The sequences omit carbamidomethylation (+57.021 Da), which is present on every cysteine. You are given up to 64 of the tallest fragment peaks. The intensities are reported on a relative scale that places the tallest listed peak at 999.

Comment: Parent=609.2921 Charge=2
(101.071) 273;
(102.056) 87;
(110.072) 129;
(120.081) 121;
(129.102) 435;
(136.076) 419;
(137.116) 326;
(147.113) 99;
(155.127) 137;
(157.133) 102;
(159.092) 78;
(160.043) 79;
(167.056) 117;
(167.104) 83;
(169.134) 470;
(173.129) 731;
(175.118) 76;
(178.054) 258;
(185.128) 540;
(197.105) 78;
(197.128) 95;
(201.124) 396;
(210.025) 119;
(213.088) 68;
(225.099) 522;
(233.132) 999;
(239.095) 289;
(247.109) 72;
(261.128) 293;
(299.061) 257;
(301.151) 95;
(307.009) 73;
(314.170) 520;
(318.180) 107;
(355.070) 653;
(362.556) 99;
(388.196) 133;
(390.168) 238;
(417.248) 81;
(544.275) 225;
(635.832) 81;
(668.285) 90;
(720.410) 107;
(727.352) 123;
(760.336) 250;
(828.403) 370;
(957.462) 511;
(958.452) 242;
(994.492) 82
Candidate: M(ox)IETAQVDER(+10) - 99%
Formula: C42[13C]6H82N10[15N]4O20S; Mass error: +5.2 ppm; Intensity explained: 35%; Cleavages seen: 5 of 9; From protein: Ras-related protein Rab-21 (RAB21, Q9UL25); Observed mass: 1216.570 Da
Annotation: 101.071 is Q immonium, 102.056 is E immonium, 185.128 is y1, 197.128 is b2-CH4SO, 233.132 is a2, 261.128 is b2, 301.151 is internal-TAQ, 314.170 is y2, 390.168 is b3, 727.352 is y6, 828.403 is y7, 957.462 is y8

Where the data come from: The study looks for host proteins near annexin A3 (ANXA3) in hepatitis C virus-infected hepatoma cells, using BioID2 proximity labeling with SILAC quantification. ANXA3-BioID2 or BioID2-only cells, HCV-infected or uninfected, were biotin-labeled. The sample: organism: Homo sapiens; hepatitis C virus; strain: Huh7.5; material: cell lysate streptavidin pull-down; extract: biotinylated proteins, streptavidin enrichment, in-gel trypsin digest. Digestion was done with trypsin. Acquisition details: instrument Q Exactive, fragmentation HCD.